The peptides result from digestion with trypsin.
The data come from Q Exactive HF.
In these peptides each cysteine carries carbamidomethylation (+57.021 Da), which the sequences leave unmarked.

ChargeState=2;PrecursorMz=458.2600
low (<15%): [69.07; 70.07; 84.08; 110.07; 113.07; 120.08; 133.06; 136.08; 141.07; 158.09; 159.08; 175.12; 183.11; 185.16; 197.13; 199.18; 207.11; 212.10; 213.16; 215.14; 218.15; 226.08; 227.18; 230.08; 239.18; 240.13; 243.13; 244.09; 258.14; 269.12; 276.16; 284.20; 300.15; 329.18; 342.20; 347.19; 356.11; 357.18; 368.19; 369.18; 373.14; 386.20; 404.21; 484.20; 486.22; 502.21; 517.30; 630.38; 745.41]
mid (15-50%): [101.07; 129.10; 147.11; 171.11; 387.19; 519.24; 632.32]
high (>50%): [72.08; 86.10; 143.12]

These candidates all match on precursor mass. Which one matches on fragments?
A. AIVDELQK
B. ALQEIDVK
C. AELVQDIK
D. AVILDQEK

Choice D, AVILDQEK. How many b and y ions does each candidate match? 4 for A, 1 for B, 1 for C and 8 for D.

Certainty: 0.99
Ion assignments:
| m/z | ion |
|---|---|
| 147.11 | y1 |
| 276.16 | y2 |
| 404.21 | y3 |
| 519.24 | y4 |
| 632.32 | y5 |
| 745.41 | y6 |
| 171.11 | b2 |
| 284.20 | b3 |
| 129.10 | y1-18 |
| 258.14 | y2-18 |
| 386.20 | y3-18 |
| 387.19 | y3-17 |
| 502.21 | y4-17 |
| 143.12 | a2 |
| 185.16 | int. VI-28 |
| 199.18 | int. IL-28 |
| 213.16 | int. VI |
| 227.18 | int. IL |
| 244.09 | int. DQ |
| 342.20 | int. ILD |
| 357.18 | int. LDQ |
| 373.14 | int. DQE |
| 486.22 | int. LDQE |
| 72.08 | Imm-V |
| 84.08 | Imm-K-17 |
| 86.10 | Imm-L/I |
| 101.07 | Imm-Q |